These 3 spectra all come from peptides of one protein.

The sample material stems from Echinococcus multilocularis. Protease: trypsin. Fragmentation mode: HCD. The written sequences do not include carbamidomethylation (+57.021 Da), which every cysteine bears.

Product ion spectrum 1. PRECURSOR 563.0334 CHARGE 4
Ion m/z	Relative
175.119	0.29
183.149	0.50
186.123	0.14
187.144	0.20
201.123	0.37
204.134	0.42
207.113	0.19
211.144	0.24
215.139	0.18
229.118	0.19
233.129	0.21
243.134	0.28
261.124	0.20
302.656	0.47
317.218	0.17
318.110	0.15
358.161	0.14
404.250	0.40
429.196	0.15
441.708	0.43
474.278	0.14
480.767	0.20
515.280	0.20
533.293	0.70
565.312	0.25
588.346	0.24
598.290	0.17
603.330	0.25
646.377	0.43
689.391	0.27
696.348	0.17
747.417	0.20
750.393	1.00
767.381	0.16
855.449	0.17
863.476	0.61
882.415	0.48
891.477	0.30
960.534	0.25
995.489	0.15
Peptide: KHDALMADIEAYGSTIESLGK
Estimated confidence: 0.99
Lower-ranked matches: nothing close
Assigned peaks: 186.123 = y2-H2O, 204.134 = y2, 317.218 = y3, 318.110 = MAD internal, 358.161 = DIE internal, 404.250 = y4, 429.196 = ADIE internal, 441.708 = b8++, 515.280 = y5-H2O, 533.293 = y5, 565.312 = b5, 598.290 = b11++, 646.377 = y6, 696.348 = b6, 747.417 = y7, 767.381 = b7, 882.415 = b8, 891.477 = y9, 995.489 = b9

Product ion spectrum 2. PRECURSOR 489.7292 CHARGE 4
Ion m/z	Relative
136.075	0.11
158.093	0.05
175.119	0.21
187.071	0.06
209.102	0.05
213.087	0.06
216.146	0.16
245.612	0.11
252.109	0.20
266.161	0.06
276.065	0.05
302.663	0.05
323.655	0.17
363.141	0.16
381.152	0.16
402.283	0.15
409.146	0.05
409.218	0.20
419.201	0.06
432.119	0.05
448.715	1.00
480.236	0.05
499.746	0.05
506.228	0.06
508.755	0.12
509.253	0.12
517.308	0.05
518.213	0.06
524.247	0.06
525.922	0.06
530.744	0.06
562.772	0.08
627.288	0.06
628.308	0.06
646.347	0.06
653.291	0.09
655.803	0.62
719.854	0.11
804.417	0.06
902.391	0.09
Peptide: HNEHKGEIDSREDAYR
Estimated confidence: 0.99
Lower-ranked matches: nothing close
Assigned peaks: 136.075 = imm Y, 158.093 = y1-NH3, 175.119 = y1, 187.071 = GE internal, 252.109 = b2, 266.161 = HK internal, 323.655 = b5++, 363.141 = b3-H2O, 381.152 = b3, 409.218 = y3, 448.715 = y7++, 480.236 = y12+++, 506.228 = y8++, 518.213 = b4, 524.247 = y4, 525.922 = y13+++, 530.744 = b9++, 562.772 = y9++, 627.288 = y10++, 653.291 = y5, 655.803 = y11++, 719.854 = y12++

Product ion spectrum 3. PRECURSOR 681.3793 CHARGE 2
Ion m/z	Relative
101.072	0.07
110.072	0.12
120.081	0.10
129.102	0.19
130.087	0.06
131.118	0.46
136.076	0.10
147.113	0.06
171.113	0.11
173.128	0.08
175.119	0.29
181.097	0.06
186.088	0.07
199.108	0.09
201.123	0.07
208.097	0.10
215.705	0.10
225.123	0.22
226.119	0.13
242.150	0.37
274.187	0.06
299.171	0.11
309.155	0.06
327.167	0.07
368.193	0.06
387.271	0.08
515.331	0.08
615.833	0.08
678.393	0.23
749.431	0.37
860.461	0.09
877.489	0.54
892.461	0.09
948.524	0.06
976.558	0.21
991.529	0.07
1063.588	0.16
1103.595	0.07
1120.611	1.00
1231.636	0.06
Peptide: LQGSVQAYQLVR
Estimated confidence: 0.99
Lower-ranked matches: nothing close
Assigned peaks: 101.072 = imm Q, 136.076 = imm Y, 175.119 = y1, 186.088 = QG internal, 225.123 = b2-NH3, 242.150 = b2, 274.187 = y2, 299.171 = b3, 368.193 = b4-H2O, 387.271 = y3, 515.331 = y4, 615.833 = y11-H2O++, 678.393 = y5, 749.431 = y6, 860.461 = y7-NH3, 877.489 = y7, 976.558 = y8, 1063.588 = y9, 1120.611 = y10, 1231.636 = y11-NH3

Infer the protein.
Spectrin alpha actinin (EmuJ_000151600, A0A087VZH0).